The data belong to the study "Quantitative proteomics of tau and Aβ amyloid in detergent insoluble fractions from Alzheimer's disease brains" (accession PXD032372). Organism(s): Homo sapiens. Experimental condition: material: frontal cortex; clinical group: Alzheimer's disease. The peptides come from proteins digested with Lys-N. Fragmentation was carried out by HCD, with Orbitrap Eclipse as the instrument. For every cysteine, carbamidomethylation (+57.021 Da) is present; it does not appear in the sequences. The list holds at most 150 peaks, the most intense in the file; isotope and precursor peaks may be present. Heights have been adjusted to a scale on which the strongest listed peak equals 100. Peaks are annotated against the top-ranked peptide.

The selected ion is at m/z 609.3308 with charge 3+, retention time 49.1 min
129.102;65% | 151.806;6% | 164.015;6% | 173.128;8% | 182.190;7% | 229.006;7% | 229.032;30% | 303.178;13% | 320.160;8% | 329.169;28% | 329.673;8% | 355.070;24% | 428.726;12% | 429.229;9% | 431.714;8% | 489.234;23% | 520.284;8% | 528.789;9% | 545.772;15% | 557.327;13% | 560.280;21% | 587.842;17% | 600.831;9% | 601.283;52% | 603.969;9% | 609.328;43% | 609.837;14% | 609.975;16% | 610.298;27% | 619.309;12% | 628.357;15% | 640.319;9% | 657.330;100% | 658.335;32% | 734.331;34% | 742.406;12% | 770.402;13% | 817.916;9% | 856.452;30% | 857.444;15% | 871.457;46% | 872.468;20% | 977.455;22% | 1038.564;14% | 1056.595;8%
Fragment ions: 303.178 (y2+), 489.234 (y4+), 560.280 (y5+), 657.330 (y6+), 329.169 (y6++), 770.402 (y7+), 871.457 (y8+), 557.327 (b5+), 628.357 (b6+), 742.406 (b7+), 856.452 (b8+), 428.726 (b8++), 528.789 (b10++), 320.160 (y6-H2O++), 1038.564 (b10-H2O+), 520.284 (b10-NH3++), 817.916 (b16-NH3++), 609.328 (p+++), 329.673 (y6++ isotope), 429.229 (b8++ isotope), 658.335 (y6+ isotope), 872.468 (y8+ isotope)
Leading candidate: KSELVANNVTLPAGEQR
Estimated confidence: very high, 99%
Mods: none; Formula: C77H132N24O27; Calculated mass: 1824.9694 Da; Error: +0.7 ppm; Intensity explained: 54%; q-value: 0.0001; Source protein: Lamina-associated polypeptide 2, isoform alpha (TMPO, P42166); Location: 17-33; Protein's organism: Homo sapiens; Order not shown by the fragments: K1-V5, G14-E15, Q16-R17